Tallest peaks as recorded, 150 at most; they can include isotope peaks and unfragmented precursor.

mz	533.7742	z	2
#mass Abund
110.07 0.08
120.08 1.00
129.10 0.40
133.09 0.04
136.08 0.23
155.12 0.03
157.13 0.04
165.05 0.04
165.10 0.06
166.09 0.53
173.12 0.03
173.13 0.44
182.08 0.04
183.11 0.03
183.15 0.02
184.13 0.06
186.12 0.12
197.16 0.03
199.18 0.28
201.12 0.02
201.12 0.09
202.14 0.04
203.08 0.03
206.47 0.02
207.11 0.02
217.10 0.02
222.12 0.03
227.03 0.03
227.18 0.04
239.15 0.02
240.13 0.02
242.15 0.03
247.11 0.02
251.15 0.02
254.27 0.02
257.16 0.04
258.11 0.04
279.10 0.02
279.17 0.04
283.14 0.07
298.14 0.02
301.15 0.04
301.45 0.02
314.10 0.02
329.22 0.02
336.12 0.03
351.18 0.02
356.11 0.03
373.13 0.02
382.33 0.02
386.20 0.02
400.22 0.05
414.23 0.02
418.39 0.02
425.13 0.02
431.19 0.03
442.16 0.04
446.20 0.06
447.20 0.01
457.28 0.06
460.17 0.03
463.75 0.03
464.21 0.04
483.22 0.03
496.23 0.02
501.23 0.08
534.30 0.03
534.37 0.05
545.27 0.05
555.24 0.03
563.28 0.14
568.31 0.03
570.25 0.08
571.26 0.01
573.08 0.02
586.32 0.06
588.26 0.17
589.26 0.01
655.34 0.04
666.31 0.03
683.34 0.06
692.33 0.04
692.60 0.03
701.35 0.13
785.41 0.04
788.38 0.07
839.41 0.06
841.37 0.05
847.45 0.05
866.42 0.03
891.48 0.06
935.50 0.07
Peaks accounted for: 120.08 -> imm F, 166.09 -> y1, 173.13 -> a2, 701.35 -> b6, 201.12 -> b2, 501.23 -> int(KQED), 788.38 -> b7, 586.32 -> b5, 683.34 -> b6-H2O, 457.28 -> b4, 257.16 -> int(KQ), 258.11 -> int(QE), 279.17 -> y2, 183.11 -> b2-H2O, 568.31 -> b5-H2O, 866.42 -> y7, 460.17 -> int(QEDS), 386.20 -> int(KQE), 329.22 -> b3, 373.13 -> int(QED), 351.18 -> b6²⁺
Peptide call: TVKQEDSLF (confident)
Modified residues: none
Formula: C47H75N11O17
Calculated mass: 1065.5342 Da
Precursor error: -0.4 ppm
Cleavages seen: 7 of 8
Source protein: YEATS domain-containing protein 2 (YEATS2, Q9ULM3)
Residues: 550-558
Species: Homo sapiens
Neutral mass: 1065.534 Da

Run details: Species: Homo sapiens. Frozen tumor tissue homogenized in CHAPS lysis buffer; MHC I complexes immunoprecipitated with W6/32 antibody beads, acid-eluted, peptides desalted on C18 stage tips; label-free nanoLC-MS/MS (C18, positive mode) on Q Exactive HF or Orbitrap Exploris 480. Conditions of this sample: material: lung tumor tissue; clinical group: non-small cell lung carcinoma; extract: MHC class I immunoprecipitation (W6/32), eluted peptides. Note that the peptides were measured with no protease digestion.